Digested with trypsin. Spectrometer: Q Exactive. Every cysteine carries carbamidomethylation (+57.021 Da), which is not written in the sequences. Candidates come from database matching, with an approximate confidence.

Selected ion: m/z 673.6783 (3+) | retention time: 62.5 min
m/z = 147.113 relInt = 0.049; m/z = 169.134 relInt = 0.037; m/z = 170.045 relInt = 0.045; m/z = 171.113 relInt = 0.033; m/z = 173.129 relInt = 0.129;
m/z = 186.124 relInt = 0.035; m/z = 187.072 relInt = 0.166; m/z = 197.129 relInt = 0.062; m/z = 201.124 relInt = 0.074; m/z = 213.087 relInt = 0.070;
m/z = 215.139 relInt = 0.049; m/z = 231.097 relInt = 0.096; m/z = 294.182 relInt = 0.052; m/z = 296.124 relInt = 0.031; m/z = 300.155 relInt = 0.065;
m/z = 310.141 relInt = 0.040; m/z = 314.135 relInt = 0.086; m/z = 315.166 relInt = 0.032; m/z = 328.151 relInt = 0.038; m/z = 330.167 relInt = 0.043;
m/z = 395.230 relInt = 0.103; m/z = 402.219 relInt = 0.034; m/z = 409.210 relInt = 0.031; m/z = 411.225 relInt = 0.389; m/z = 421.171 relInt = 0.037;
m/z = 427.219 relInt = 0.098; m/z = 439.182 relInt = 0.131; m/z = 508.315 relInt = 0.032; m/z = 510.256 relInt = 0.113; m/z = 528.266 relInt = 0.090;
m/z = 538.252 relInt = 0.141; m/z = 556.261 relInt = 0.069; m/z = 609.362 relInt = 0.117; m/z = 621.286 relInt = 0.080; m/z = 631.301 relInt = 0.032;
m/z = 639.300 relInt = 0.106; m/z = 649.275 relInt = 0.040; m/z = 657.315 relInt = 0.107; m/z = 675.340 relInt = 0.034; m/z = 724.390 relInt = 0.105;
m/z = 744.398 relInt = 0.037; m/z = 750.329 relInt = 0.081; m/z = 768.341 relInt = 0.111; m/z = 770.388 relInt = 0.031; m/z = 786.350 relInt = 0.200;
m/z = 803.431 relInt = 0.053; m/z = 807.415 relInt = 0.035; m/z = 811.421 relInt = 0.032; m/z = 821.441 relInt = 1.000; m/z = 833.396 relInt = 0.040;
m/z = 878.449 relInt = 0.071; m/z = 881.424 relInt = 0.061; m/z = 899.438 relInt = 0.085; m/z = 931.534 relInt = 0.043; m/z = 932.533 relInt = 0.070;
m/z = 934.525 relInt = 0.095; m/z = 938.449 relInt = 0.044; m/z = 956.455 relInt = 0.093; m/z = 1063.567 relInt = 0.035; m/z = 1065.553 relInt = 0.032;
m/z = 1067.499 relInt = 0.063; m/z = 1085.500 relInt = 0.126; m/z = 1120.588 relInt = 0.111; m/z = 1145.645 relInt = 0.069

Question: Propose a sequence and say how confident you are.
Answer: EPTEVTEIGELPDTLTFK (prob. 99%)

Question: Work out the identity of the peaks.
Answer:
147.113,y1+ +K
294.182,y2+ +F
395.230,y3+ +T
508.315,y4+ +L
609.362,y5+ +T
724.390,y6+ +D
821.441,y7+ +P
411.225,y7++
934.525,y8+ +L
1063.567,y9+ +E
1120.588,y10+ +G
328.151,b3+ +EPT
556.261,b5+ +EV
657.315,b6+ +T
786.350,b7+ +E
899.438,b8+ +I
956.455,b9+ +G
1085.500,b10+ +E
803.431,y7-H2O+
402.219,y7-H2O++
310.141,b3-H2O+
439.182,b4-H2O+
538.252,b5-H2O+
639.300,b6-H2O+
768.341,b7-H2O+
881.424,b8-H2O+
938.449,b9-H2O+
1067.499,b10-H2O+
300.155,a3+
528.266,a5+
171.113,internal IG
173.129,internal VT-CO
187.072,internal GE
197.129,internal TL-H2O
201.124,internal VT
213.087,internal PD
215.139,internal TL
231.097,internal TE
296.124,internal PDT-H2O
314.135,internal PDT
330.167,internal TEV
427.219,internal PTEV
675.340,internal PDTLTF

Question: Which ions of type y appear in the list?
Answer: y1, y2, y3, y4, y5, y6, y7, y8, y9 and y10.